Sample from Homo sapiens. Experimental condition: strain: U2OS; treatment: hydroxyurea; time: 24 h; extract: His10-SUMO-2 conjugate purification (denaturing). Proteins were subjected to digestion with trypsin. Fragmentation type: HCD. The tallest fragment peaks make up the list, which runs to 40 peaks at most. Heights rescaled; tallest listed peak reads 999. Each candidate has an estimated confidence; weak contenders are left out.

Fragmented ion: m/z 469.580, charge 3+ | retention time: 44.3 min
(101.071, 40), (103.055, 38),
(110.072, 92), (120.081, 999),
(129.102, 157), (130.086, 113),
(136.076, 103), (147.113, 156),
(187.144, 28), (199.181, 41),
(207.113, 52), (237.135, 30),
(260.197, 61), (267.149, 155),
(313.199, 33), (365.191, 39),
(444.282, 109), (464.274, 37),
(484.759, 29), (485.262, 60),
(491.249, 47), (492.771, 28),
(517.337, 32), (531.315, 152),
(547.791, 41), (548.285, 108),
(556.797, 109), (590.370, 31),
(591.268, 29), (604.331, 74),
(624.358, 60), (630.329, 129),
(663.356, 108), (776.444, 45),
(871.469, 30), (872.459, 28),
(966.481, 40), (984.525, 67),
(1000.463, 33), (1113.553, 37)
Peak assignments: 147.113 -> y1 +K | 260.197 -> y2 +L | 984.525 -> y7 | 492.771 -> y7^2+ | 556.797 -> y8^2+ +Q | 630.329 -> y9^2+ +F | 129.102 -> y1-18 | 130.086 -> y1-17 | 548.285 -> y8-17^2+ | 267.149 -> a2 | 101.071 -> Q immonium | 120.081 -> F immonium | 136.076 -> Y immonium
Hits:
#1 FFQNQRYYLK (confidence 99%)
Modifications: none; Elemental formula: C68H95N17O16; Calculated monoisotopic mass: 1405.7143 Da; Cleavages seen: 5 of 9; Source protein: DNA-binding protein SATB1 (SATB1, Q01826); Position in protein: 692-701; Protein's organism: Homo sapiens; Precursor neutral mass: 1405.718 Da